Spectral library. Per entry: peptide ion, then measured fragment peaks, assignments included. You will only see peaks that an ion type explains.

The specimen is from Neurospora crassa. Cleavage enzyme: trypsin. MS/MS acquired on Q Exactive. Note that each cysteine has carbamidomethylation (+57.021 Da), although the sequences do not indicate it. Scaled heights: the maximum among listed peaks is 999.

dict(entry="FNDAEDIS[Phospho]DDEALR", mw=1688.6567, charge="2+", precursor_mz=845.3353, mz_values=np.array([102.055, 120.081, 159.077, 175.119, 187.072, 201.087, 230.077, 234.124, 262.119, 288.202, 301.115, 316.114, 359.241, 360.119, 377.146, 431.152, 488.284, 603.311, 718.342, 787.358, 900.444, 1015.469, 1144.515, 1215.545, 1330.590]), intensity_values=np.array([62, 999, 63, 252, 71, 57, 129, 55, 224, 51, 93, 70, 122, 116, 319, 57, 195, 158, 49, 229, 260, 262, 119, 71, 51]), assignment=["immonium E", "immonium F", "int DA-CO", "y1", "int DA", "int AE", "int ND", "a2", "b2", "y2", "int NDA", "int DAE", "y3", "b3-NH3", "b3", "b4-NH3", "y4", "y5", "y6", "y7-H3PO4", "y8-H3PO4", "y9-H3PO4", "y10-H3PO4", "y11-H3PO4", "y12-H3PO4"])
Confidence in the match: very strong

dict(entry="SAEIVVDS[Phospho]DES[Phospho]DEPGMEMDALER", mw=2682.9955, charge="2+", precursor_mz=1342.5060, mz_values=np.array([102.056, 131.082, 159.077, 175.119, 201.088, 213.160, 215.139, 243.134, 270.108, 287.133, 288.119, 304.162, 314.171, 373.209, 383.193, 401.204, 417.246, 472.277, 482.261, 488.284, 500.272, 603.311, 734.350, 863.393, 994.435, 1051.451, 1130.498, 1148.510, 1259.546, 1277.556]), intensity_values=np.array([43, 150, 416, 321, 55, 78, 65, 117, 56, 47, 999, 172, 87, 181, 117, 566, 152, 105, 98, 424, 286, 146, 174, 179, 46, 69, 50, 722, 57, 97]), assignment=["immonium E", "a2", "b2", "y1", "int AE", "int IV", "int EI-CO", "int EI", "b3-H2O", "y2-NH3", "b3", "y2", "int AEI", "a4", "b4-H2O", "b4", "y3", "a5", "b5-H2O", "y4", "b5", "y5", "y6", "y7", "y8", "y9", "y10-H2O", "y10", "y11-H2O", "y11"])
Confidence in the match: very strong

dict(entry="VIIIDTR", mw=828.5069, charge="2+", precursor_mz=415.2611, mz_values=np.array([112.087, 158.093, 175.119, 185.165, 213.160, 259.142, 276.167, 391.195, 504.280, 617.366]), intensity_values=np.array([97, 170, 619, 588, 211, 75, 999, 68, 122, 290]), assignment=["immonium R-NH3", "y1-NH3", "y1", "a2", "b2", "y2-NH3", "y2", "y3", "y4", "y5"])
Confidence in the match: very strong